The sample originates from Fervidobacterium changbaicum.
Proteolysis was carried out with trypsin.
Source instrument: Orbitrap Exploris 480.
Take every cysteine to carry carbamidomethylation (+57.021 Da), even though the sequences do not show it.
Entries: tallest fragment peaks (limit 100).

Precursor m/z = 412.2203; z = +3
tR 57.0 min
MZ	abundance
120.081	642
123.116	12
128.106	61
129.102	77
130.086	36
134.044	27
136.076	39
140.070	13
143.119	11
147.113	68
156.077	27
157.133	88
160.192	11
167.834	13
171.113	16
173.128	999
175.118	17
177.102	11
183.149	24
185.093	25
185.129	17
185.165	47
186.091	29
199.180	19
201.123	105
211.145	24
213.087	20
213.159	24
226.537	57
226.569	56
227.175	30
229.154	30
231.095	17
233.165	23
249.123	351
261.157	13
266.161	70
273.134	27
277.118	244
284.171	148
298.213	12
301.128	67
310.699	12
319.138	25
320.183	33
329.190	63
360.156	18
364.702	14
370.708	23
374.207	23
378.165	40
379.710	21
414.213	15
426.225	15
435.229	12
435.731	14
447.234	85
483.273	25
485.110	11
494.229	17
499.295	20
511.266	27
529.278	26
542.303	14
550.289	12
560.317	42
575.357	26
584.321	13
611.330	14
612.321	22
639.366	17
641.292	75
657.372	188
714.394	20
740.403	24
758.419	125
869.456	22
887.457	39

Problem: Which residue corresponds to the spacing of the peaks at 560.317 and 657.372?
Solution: The gap is 97.055, which matches proline (P), residue mass 97.053.

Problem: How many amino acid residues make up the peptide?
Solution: 10 amino acid residues.

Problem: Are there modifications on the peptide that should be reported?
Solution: No, none to report.

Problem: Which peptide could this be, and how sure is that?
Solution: SIFETPLYHK, probability 99%

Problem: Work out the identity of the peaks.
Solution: [(120.081, "F immonium"), (129.102, "y1-H2O"), (130.086, "y1-NH3"), (136.076, "Y immonium"), (147.113, "y1"), (173.128, "a2"), (183.149, "internal PL-CO"), (201.123, "b2"), (211.145, "internal PL"), (233.165, "internal IF-CO"), (249.123, "internal FE-CO"), (261.157, "internal IF"), (266.161, "y2-H2O"), (273.134, "internal YH-CO"), (277.118, "internal FE"), (284.171, "y2"), (301.128, "internal YH"), (329.190, "y5 2+"), (360.156, "internal FET-H2O"), (370.708, "y6-H2O 2+"), (374.207, "internal PLY"), (378.165, "internal FET"), (379.710, "y6 2+"), (414.213, "internal LYH"), (435.229, "y7-H2O 2+"), (447.234, "y3"), (511.266, "internal PLYH"), (560.317, "y4"), (657.372, "y5"), (740.403, "y6-H2O"), (758.419, "y6"), (869.456, "y7-H2O"), (887.457, "y7")]

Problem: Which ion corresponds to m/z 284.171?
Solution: At m/z 284.171: y2, corresponding to the last 2 residues (HK), charge 1+.

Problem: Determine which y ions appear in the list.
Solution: y1, y2, y3, y4, y5, y6 and y7.

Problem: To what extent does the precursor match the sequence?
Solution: The mass error is -0.2 ppm, as the calculated m/z is 412.2204.

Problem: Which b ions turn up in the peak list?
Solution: b2.